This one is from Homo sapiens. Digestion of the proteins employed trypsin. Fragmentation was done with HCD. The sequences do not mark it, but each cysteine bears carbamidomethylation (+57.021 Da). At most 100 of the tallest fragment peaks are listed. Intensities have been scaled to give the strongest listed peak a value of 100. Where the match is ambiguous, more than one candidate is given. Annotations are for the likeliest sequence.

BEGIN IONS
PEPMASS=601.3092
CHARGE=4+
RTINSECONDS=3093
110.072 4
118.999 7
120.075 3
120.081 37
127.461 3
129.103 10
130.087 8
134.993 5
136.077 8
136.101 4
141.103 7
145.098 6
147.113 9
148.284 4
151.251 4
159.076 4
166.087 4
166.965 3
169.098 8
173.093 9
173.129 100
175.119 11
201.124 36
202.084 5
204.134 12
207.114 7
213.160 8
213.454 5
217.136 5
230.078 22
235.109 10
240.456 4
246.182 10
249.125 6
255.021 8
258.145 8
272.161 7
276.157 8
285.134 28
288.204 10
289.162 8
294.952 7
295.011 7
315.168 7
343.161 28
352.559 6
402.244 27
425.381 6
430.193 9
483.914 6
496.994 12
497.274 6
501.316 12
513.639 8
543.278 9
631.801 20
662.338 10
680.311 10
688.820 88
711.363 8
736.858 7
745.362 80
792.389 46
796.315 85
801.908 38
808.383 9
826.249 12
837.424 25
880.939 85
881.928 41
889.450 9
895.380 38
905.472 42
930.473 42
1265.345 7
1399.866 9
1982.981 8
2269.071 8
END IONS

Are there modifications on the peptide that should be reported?
No modifications to list.

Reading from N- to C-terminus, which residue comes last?
K, that is, lysine.

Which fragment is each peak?
147.113 y1+, 276.157 y2+, 631.801 y10++, 688.820 y11++, 745.362 y12++, 801.908 y13++, 837.424 y14++, 880.939 y15++, 930.473 y16++, 201.124 b2+, 315.168 b3+, 430.193 b4+, 543.278 b5+, 129.103 y1-H2O+, 130.087 y1-NH3+, 258.145 y2-H2O+, 680.311 y11-NH3++, 711.363 b7-H2O+, 173.129 a2+, 159.076 internal SA, 202.084 internal ND-CO, 213.160 internal IV, 230.078 internal ND, 272.161 internal SAL, 343.161 internal NDI

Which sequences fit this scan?
TVNDIVSALLNAEDEKREEEK [high]

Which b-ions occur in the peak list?
b2, b3, b4 and b5.

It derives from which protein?
Baculoviral IAP repeat-containing protein 2 (BIRC2, Q13490), residues 426 to 446.